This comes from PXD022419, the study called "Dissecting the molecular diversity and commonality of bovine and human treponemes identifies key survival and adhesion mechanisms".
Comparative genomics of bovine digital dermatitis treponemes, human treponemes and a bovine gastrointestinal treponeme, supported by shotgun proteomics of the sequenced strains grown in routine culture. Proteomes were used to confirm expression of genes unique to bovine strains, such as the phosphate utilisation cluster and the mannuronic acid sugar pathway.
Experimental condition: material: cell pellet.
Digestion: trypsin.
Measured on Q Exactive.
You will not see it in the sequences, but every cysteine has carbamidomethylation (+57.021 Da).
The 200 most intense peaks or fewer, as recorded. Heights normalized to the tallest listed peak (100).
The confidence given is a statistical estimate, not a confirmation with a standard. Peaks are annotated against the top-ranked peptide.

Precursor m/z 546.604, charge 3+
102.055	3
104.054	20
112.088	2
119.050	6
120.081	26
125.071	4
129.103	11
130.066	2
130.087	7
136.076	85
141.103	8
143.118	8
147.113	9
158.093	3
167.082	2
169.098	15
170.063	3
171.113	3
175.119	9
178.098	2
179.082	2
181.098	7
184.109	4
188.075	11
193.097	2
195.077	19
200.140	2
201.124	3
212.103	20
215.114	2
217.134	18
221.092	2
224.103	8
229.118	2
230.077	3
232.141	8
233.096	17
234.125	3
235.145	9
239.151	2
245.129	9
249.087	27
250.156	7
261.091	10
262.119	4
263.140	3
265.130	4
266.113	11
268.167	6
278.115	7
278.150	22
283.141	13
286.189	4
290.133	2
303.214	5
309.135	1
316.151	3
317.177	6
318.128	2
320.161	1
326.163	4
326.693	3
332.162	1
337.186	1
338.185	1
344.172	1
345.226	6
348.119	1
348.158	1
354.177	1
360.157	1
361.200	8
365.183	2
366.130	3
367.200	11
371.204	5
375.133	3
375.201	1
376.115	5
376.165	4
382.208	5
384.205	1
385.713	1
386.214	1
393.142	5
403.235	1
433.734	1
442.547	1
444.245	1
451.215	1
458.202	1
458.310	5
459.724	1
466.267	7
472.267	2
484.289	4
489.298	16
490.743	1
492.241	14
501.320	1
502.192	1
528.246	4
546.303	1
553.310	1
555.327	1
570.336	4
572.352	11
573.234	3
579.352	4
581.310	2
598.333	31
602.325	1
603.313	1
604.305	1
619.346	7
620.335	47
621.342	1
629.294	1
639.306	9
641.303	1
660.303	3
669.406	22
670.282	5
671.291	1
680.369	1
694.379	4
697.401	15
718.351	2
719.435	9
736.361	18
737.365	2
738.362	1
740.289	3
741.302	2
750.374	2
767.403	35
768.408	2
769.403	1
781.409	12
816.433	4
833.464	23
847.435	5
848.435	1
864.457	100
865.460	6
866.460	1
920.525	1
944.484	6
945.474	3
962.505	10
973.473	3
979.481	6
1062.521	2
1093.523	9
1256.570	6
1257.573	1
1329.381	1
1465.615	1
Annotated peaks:
147.113: y1 +K
303.214: y2 +R
489.298: y3 +W
620.335: y4 +M
767.403: y5 +F
384.205: y5^2+
864.457: y6 +P
979.481: y7 +D
1093.523: y8 +N
212.103: b2 +NP
283.141: b3 +A
382.208: b4 +V
129.103: y1-H2O
130.087: y1-NH3
286.189: y2-NH3
472.267: y3-NH3
602.325: y4-H2O
603.313: y4-NH3
750.374: y5-NH3
847.435: y6-NH3
195.077: b2-NH3
265.130: b3-H2O
266.113: b3-NH3
365.183: b4-NH3
528.246: b5-NH3
641.303: b6-H2O
184.109: a2
141.103: internal PA-CO
143.118: internal AV-CO
169.098: internal PA
171.113: internal AV
217.134: internal PF-CO
230.077: internal ND
235.145: internal VY-CO
245.129: internal PF
263.140: internal VY
268.167: internal PAV
278.115: internal YN
290.133: internal MW-CO
318.128: internal MW
360.157: internal DPF
393.142: internal YND
660.303: internal PAVYND
718.351: internal PFMWR
104.054: imm M
112.088: imm R-NH3
120.081: imm F
136.076: imm Y
621.342: y4 13C
768.408: y5 13C
848.435: y6-NH3 13C
865.460: y6 13C
866.460: y6 13C2
Candidate peptides: {"NPAVYNDPFMWRK": 0.99}
Modified residues: none | Chemical formula: C76H108N20O19S | Theoretical neutral mass: 1636.7820 Da | Explained intensity: 53% | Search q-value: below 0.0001 | Precursor neutral mass: 1636.790 Da | Order not fixed by the main ion series: N1-P2